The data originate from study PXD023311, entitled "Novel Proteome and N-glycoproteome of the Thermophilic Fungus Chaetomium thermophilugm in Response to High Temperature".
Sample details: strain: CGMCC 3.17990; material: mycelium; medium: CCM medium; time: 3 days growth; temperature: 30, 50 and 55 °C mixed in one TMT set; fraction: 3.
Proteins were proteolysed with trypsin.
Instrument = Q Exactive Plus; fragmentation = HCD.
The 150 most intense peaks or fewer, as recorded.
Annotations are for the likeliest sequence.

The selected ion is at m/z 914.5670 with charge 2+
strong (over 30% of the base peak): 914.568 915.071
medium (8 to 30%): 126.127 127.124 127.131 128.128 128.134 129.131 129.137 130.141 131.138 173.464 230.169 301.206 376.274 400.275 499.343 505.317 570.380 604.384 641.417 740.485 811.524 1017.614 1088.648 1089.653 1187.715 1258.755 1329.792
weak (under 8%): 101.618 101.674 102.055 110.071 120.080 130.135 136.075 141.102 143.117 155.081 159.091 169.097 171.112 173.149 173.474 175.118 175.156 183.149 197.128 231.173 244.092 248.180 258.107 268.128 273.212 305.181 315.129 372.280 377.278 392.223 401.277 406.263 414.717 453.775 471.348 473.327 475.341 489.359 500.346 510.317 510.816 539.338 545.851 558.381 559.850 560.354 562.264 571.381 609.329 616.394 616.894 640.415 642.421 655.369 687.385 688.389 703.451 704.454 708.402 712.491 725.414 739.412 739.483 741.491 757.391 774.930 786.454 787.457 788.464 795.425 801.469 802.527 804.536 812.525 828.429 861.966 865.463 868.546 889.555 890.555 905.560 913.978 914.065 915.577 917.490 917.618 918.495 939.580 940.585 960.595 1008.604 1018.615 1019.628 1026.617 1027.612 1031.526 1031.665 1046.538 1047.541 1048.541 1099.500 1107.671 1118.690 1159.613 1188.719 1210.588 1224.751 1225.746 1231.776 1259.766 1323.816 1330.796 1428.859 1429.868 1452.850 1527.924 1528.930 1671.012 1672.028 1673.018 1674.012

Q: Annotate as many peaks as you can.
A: 102.06 imm E, 126.13 tag reporter, 127.12 tag reporter, 127.13 tag reporter, 128.13 tag reporter, 128.13 tag reporter, 129.13 tag reporter, 129.14 tag reporter, 130.14 tag reporter, 130.14 tag reporter, 131.14 tag reporter, 143.12 internal VA-CO, 171.11 internal VA, 230.17 whole tag, 231.17 whole tag isotope, 273.21 a1+, 301.21 b1+, 372.28 a2+, 376.27 y1+, 377.28 y1+ isotope, 400.28 b2+, 401.28 b2+ isotope, 471.35 a3+, 499.34 b3+, 500.35 b3+ isotope, 505.32 y2+, 570.38 b4+, 571.38 b4+ isotope, 604.38 y3+, 641.42 b5+, 642.42 b5+ isotope, 703.45 y4+, 704.45 y4+ isotope, 712.49 a6+, 740.49 b6+, 741.49 b6+ isotope, 802.53 y5+, 811.52 b7+, 812.53 b7+ isotope, 868.55 b8+, 889.56 y6+, 890.56 y6+ isotope, 905.56 precursor-H2O++, 914.57 precursor++, 915.07 precursor++ isotope, 915.58 precursor++ 2nd isotope, 939.58 b9+, 940.59 b9+ isotope, 960.60 y7+, 1008.60 b10-H2O+, 1017.61 y8+, 1018.62 y8+ isotope, 1026.62 b10+, 1027.61 b10+ isotope, 1088.65 y9+, 1089.65 y9+ isotope, 1107.67 b11-H2O+, 1187.72 y10+, 1188.72 y10+ isotope, 1224.75 b12+, 1225.75 b12+ isotope, 1258.76 y11+, 1259.77 y11+ isotope, 1323.82 b13+, 1329.79 y12+, 1330.80 y12+ isotope, 1428.86 y13+, 1429.87 y13+ isotope, 1452.85 b14+, 1527.92 y14+, 1528.93 y14+ isotope

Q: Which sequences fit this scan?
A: (tmt)-AVVAAVAGASVVVEK(tmt)
Confidence in the match: 0.99

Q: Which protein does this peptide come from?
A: AMP-dependent synthetase/ligase domain-containing protein (CTHT_0030170, G0S3P9, Chaetomium thermophilum), residues 283 to 297.

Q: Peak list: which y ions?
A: y1, y2, y3, y4, y5, y6, y7, y8, y9, y10, y11, y12, y13 and y14.

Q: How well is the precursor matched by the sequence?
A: The expected m/z is 914.5690, making the error -2.2 ppm.